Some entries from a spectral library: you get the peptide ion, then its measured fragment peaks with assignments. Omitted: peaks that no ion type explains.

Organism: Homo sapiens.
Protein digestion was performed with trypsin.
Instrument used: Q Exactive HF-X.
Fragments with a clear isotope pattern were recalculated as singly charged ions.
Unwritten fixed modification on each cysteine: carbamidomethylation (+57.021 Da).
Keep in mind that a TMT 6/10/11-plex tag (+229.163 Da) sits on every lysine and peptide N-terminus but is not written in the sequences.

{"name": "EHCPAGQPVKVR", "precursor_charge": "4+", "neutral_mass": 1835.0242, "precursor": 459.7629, "mz": [110.071, 133.043, 175.119, 226.119, 230.171, 248.640, 331.219, 359.213, 468.277, 496.273, 628.309, 656.304, 810.543, 827.568, 1012.648, 1083.686, 1180.740], "intensity": [50.0, 31.4, 11.6, 4.7, 100.0, 7.9, 8.9, 31.2, 12.5, 34.8, 17.7, 11.8, 4.8, 28.0, 24.3, 30.1, 35.0], "ion": ["imm(H)", "imm(C(cam))", "y1", "int PAG", "cleaved tag", "b2(2+)", "a1", "b1", "a2", "b2", "a3", "b3", "y5-NH3", "y5", "y7", "y8", "y9"]}
Certainty: high

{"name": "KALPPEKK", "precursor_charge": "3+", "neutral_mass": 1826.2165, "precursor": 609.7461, "mz": [230.171, 376.277, 559.435, 587.430, 630.472, 658.467, 733.536, 743.556, 771.551, 959.631, 1056.685, 1169.769, 1240.809], "intensity": [100.0, 18.4, 6.7, 21.5, 15.1, 44.1, 14.9, 40.0, 58.3, 21.3, 77.4, 4.3, 4.1], "ion": ["cleaved tag", "y1", "a1", "b1", "a2", "b2", "y2", "a3", "b3", "y4", "y5", "y6", "y7"]}
Certainty: high